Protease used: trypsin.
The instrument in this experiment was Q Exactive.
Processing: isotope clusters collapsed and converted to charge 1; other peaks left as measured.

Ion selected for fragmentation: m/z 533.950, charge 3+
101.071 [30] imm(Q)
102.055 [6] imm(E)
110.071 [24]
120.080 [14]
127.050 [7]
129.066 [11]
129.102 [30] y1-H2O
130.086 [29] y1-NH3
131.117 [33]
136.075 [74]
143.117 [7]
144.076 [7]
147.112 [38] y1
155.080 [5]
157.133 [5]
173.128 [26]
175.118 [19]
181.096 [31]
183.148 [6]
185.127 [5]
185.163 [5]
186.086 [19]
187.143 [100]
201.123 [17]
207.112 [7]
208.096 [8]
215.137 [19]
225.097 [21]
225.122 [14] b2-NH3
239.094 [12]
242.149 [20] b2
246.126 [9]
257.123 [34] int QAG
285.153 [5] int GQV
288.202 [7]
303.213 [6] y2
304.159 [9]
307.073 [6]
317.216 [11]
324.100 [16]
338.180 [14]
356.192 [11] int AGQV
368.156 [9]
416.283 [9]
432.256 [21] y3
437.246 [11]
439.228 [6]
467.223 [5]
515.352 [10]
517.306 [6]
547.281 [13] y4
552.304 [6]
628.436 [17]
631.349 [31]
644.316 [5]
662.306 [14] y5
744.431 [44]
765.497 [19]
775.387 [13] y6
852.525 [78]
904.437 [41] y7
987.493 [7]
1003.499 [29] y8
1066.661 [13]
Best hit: LQAGQVVELDDERK (99%)
Formula: C67H114N20O25 | Cleavages seen: 9 of 13 | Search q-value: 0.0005